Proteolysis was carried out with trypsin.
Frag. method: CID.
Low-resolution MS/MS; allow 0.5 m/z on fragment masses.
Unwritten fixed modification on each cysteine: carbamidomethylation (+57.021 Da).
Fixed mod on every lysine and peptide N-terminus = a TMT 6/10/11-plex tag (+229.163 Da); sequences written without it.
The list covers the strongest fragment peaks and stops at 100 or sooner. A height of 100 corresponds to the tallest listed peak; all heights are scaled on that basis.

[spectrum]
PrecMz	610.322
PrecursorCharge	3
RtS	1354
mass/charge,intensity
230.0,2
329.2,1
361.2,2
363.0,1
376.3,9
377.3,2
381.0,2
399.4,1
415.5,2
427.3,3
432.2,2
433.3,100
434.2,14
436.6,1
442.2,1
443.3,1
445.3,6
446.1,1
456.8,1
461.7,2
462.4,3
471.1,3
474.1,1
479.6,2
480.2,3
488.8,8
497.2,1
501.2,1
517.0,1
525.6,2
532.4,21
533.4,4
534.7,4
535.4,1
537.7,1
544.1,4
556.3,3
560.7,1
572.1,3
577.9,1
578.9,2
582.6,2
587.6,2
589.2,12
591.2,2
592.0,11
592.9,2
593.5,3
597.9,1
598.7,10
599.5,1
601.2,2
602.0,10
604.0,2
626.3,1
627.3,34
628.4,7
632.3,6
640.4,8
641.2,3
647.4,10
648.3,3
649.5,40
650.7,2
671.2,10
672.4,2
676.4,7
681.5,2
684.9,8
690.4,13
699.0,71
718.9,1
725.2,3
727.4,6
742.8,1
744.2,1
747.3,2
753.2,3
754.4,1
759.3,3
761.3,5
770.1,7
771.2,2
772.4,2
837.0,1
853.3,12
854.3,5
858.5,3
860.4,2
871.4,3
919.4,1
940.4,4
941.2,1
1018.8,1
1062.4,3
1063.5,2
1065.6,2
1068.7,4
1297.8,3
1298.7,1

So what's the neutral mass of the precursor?
With 1.00728 as the proton mass, (m/z − 1.00728) × 3 = 1827.944 Da.

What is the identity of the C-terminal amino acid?
Lysine, written K.

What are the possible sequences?
SYFPESQNDVGK
Confidence in the match: almost certain, 99%

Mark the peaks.
433.3 -> y2+, 699.0 -> b10++, 649.5 -> b9++, 627.3 -> b3+, 532.4 -> y3+, 434.2 -> y2+ 13C, 592.0 -> b8++, 647.4 -> y4+, 602.0 -> y9++, 376.3 -> y1+, 640.4 -> b9-H2O++, 488.8 -> y7++, 628.4 -> b3+ 13C, 445.3 -> y6++, 727.4 -> b11++, 761.3 -> y5+, 533.4 -> y3+ 13C, 1068.7 -> b7+, 940.4 -> b6+, 480.2 -> b2+, 648.3 -> y4+ 13C, 377.3 -> y1+ 13C, 941.2 -> b6+ 13C

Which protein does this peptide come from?
Ankyrin-3 (ANK3, Q12955), residues 4265 to 4276.